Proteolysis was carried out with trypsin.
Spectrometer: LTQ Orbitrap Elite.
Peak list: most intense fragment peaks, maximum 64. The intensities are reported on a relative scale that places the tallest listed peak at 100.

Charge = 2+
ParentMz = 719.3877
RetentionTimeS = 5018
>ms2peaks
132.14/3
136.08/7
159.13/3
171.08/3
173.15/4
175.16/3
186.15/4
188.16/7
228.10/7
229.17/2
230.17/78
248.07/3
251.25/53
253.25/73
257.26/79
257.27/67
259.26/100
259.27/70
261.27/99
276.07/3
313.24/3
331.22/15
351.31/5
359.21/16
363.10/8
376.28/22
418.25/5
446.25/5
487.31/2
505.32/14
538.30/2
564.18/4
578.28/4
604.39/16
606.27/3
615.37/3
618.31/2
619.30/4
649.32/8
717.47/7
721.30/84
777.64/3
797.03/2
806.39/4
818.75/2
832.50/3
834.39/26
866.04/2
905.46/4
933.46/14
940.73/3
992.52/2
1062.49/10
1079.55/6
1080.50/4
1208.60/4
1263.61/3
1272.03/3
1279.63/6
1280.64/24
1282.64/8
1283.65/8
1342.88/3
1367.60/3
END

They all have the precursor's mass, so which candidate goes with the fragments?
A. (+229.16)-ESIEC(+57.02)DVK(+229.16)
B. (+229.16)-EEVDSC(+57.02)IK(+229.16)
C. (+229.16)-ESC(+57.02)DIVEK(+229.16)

C fits best.

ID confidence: very strong
Peak annotations: 376.28 (y1 +K(+229.16)), 505.32 (y2 +E), 604.39 (y3 +V), 717.47 (y4 +I), 832.50 (y5 +D), 992.52 (y6 +C(+57.02)), 1079.55 (y7 +S), 359.21 (b1 +(+229.16)-E), 446.25 (b2 +S), 606.27 (b3 +C(+57.02)), 721.30 (b4 +D), 834.39 (b5 +I), 933.46 (b6 +V), 1062.49 (b7 +E), 487.31 (y2-18), 331.22 (a1), 418.25 (a2), 578.28 (a3), 806.39 (a5), 905.46 (a6), 363.10 (internal SC(+57.02)D), 230.17 (tag ion)